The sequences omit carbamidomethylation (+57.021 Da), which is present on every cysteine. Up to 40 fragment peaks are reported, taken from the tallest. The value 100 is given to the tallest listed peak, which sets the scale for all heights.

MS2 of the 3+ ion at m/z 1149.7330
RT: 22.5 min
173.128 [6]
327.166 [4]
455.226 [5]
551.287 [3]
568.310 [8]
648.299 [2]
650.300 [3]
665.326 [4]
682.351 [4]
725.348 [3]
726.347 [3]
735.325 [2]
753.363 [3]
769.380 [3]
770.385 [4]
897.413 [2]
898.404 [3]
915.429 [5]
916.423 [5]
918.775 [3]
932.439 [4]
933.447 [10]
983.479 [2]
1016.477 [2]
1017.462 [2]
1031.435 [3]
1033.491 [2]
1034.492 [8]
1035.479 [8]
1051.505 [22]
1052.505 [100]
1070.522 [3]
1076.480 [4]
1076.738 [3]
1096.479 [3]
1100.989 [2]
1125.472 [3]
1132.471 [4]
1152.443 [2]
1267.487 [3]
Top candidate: IAKEEES(+79.97)EEES(+79.97)NEEEEEDDEEESESEAK
Probability: 0.55
Observed mass: 3446.177 Da
Fragment annotation: y6 = 650.300, b6-H2O = 682.351, b7-H3PO4 = 769.380, b8-H3PO4 = 898.404, y10 = 1152.443, y11 = 1267.487

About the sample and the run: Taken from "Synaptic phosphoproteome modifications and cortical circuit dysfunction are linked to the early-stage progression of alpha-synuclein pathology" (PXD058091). Derived from Mus musculus. Sample details: strain: C57; material: sensorimotor cortex homogenate; treatment: alpha-synuclein preformed fibrils; time: 3 months post-injection; extract: phosphopeptide enrichment (PolyMAC). Protein digestion was performed with trypsin. Which instrument and fragmentation? Orbitrap Fusion Lumos and HCD.